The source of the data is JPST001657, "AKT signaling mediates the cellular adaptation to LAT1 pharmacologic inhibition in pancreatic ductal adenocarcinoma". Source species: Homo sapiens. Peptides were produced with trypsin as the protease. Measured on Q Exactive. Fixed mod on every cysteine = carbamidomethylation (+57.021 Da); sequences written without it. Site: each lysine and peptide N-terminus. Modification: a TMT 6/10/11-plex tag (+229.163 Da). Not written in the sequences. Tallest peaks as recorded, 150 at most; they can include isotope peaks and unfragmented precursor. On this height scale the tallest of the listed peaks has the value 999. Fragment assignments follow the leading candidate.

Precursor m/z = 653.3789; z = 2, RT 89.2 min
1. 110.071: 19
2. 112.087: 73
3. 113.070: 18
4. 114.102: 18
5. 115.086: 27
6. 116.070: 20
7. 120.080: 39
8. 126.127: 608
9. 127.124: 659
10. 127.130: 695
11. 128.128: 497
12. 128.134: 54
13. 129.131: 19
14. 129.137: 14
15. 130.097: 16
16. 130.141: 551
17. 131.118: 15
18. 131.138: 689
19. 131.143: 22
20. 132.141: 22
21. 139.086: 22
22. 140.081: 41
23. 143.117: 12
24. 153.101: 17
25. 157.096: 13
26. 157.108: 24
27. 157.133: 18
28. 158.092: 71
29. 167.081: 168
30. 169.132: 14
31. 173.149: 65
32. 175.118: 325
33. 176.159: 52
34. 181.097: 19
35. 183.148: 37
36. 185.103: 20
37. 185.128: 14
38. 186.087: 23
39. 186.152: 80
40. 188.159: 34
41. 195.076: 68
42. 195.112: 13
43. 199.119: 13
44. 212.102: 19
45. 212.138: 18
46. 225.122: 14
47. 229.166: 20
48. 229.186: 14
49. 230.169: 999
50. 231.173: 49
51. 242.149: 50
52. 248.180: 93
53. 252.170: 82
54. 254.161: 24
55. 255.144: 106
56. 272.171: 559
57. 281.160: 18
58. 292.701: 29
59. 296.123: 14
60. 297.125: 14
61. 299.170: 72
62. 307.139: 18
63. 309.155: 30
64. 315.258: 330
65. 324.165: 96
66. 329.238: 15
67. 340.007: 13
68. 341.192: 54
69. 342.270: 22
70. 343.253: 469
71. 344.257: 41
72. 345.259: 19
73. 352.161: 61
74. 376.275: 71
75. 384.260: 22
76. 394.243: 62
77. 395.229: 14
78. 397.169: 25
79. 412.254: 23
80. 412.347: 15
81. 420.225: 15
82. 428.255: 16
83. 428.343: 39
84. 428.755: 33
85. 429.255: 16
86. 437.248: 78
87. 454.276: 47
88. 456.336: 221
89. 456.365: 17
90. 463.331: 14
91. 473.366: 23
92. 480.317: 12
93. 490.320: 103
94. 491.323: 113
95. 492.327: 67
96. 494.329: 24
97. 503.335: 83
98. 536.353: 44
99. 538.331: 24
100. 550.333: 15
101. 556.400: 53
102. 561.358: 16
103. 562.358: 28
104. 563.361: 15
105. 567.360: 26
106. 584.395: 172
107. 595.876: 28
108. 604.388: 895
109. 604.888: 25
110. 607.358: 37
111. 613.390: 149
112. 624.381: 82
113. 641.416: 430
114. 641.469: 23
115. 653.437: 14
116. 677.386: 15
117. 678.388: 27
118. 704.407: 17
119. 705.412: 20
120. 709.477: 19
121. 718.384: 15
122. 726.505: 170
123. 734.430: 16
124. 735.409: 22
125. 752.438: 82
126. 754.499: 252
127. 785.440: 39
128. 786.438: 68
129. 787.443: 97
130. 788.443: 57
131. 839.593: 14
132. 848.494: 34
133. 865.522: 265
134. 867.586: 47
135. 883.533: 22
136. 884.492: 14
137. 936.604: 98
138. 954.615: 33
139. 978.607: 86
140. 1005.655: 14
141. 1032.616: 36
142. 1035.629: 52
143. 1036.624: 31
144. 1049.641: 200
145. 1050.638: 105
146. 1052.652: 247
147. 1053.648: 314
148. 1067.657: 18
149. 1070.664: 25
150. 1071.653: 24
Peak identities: 175.118 (y1 +R) | 272.171 (y2 +P) | 343.253 (b1 +I) | 456.336 (b2 +L) | 584.395 (b3 +Q) | 641.416 (b4 +G) | 754.499 (b5 +L) | 867.586 (b6 +L) | 157.108 (y1-H2O) | 158.092 (y1-NH3) | 254.161 (y2-H2O) | 255.144 (y2-NH3) | 341.192 (y3-H3PO4) | 454.276 (y4-H3PO4) | 324.165 (y5-H2O^2+) | 752.438 (y7-H3PO4) | 865.522 (y8-H3PO4) | 936.604 (b7-H3PO4) | 315.258 (a1) | 428.343 (a2) | 556.400 (a3) | 726.505 (a5) | 839.593 (a6) | 604.388 (prec-H3PO4^2+) | 186.087 (internal-QG) | 242.149 (internal-LQ) | 299.170 (internal-LQG) | 412.254 (internal-LQGL) | 112.087 (R-NH3 immonium) | 230.169 (whole tag) | 126.127 (tag reporter) | 127.124 (tag reporter) | 127.130 (tag reporter) | 128.128 (tag reporter) | 128.134 (tag reporter) | 129.131 (tag reporter) | 129.137 (tag reporter) | 130.141 (tag reporter) | 131.138 (tag reporter) | 131.143 (tag reporter) | 132.141 (tag reporter iso1) | 231.173 (whole tag iso1) | 344.257 (b1 iso1) | 345.259 (b1 iso2) | 604.888 (prec-H3PO4^2+ iso1)
Interpretation: ILQGLLS(+79.97)PR
Probability: 99%
Not ruled out: none in contention
Chemical formula: C53[13C]4H102N14[15N]O17P
Mass error: +0.9 ppm
Intensity explained: 70%
Source protein: Serine/threonine-protein kinase SIK3 (SIK3, Q9Y2K2)
Protein positions: 968-976
Observed mass: 1304.743 Da
Peptide ends: one end was not made by the enzyme